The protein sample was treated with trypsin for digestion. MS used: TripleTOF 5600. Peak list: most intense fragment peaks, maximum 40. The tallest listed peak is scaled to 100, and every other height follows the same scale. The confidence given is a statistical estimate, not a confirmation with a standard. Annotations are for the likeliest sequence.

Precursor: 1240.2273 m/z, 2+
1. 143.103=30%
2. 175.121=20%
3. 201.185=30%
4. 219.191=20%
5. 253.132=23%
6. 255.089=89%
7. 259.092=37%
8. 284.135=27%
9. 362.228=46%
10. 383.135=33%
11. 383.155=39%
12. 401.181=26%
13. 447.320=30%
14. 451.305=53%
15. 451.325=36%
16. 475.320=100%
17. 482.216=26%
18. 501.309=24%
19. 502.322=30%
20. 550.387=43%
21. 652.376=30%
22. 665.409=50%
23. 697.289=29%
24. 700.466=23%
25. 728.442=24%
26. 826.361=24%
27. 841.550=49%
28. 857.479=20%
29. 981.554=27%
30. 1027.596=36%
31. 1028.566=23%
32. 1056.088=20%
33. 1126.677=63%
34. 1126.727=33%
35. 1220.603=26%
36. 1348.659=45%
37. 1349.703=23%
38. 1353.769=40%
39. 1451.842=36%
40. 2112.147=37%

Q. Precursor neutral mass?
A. Taking the proton mass 1.00728 off the m/z and then multiplying by 2 gives 2478.440 Da.

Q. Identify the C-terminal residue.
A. Lysine, i.e. K.

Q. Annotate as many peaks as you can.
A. y_1 +K(itraq8) = 451.325, y_2 +V = 550.387, y_3 +D = 665.409, y_6 +SYI = 1028.566, y_9 +LPD = 1353.769, b_1 +(itraq8)-G = 362.228, b_2 +L = 475.320, b_5 +PGV = 728.442, b_6 +L = 841.550, b_7 +W = 1027.596, b_8 +V = 1126.677, b_11 +LPD = 1451.842, a_2 = 447.320, a_5 = 700.466, int PGVLWV = 652.376

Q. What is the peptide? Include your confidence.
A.
1. (itraq8)-GLPGVLWVLPDSYIDVK(itraq8) (98%)

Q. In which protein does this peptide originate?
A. MORF/ORRM1/DAG-like MORF domain-containing protein (Ahy_B10g100889, A0A444WXV8), residues 146 to 162 (shared; other genes: 2).

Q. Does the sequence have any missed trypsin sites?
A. Zero missed sites.

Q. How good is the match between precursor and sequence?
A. The calculated m/z is 1240.2247, so the error is +2.1 ppm.